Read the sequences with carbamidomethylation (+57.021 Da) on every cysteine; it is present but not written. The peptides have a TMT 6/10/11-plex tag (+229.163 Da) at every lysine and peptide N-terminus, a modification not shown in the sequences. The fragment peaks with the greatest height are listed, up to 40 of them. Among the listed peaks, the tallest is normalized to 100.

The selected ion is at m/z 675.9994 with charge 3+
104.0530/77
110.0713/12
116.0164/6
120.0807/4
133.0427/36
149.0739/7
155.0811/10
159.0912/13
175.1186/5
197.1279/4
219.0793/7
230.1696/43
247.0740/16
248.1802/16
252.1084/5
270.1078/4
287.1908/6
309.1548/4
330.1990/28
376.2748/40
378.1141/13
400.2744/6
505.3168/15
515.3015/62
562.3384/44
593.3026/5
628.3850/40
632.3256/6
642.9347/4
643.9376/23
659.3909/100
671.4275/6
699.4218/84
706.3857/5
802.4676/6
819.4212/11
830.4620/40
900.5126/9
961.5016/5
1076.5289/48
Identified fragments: y1+ = 376.2748 | y2+ = 505.3168 | y3+ = 562.3384 | y4+ = 659.3909 | y4++ = 330.1990 | y5+ = 819.4212 | b1+ = 287.1908 | b2+ = 400.2744 | b3+ = 515.3015 | b4+ = 628.3850 | b5+ = 699.4218 | b6+ = 830.4620 | b7+ = 961.5016 | b8+ = 1076.5289 | a5+ = 671.4275 | a6+ = 802.4676 | int PG = 155.0811 | int MD-CO = 219.0793 | int MD = 247.0740 | int MMD = 378.1141 | immonium M = 104.0530 | immonium C(cam) = 133.0427 | tag ion = 230.1696
Putative peptide: GLDIAMMDMCPGEK (high)
Monoisotopic mass: 2024.9809 Da; Error: -2.2 ppm; Bond coverage: 13 of 13; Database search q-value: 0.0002; Protein: Peptidyl-prolyl cis-trans isomerase FKBP7 (Fkbp7, O54998); Species: Mus musculus; Order not fixed by the main ion series: none

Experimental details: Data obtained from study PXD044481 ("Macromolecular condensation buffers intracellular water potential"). Biological source: Mus musculus. Experimental condition: material: primary lung fibroblasts; tmt channels: control, hypoosmotic, hyperosmotic, low temperature, high temperature (duplicates) mixed in one run. The digest was prepared with trypsin. Measured on Q Exactive (HCD).